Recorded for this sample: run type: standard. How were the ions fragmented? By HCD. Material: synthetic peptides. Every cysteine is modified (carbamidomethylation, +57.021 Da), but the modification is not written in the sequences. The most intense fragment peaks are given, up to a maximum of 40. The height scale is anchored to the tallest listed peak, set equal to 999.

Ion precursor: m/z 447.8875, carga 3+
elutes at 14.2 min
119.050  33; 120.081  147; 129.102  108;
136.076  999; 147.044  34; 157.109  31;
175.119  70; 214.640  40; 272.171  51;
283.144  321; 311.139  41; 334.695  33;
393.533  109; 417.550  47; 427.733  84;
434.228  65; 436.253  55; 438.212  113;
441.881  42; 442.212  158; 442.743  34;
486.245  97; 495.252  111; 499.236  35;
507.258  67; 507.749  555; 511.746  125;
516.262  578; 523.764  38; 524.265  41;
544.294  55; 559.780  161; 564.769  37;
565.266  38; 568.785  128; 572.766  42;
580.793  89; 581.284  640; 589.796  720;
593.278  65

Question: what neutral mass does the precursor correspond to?
The neutral mass is 1340.641 Da, from (m/z − 1.00728) × 3.

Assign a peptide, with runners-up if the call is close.
1. YFCSRAERPR | 0.99

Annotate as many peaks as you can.
mz,ion
120.08,immonium F
136.08,immonium Y
157.11,y1-H2O
175.12,y1
214.64,y3^2
272.17,y2
283.14,a2
311.14,b2
393.53,y9^3
427.73,y7-NH3^2
441.88,precursor-H2O^3
442.21,precursor-NH3^3
507.26,y8-H2O^2
507.75,y8-NH3^2
516.26,y8^2
580.79,y9-H2O^2
581.28,y9-NH3^2
589.80,y9^2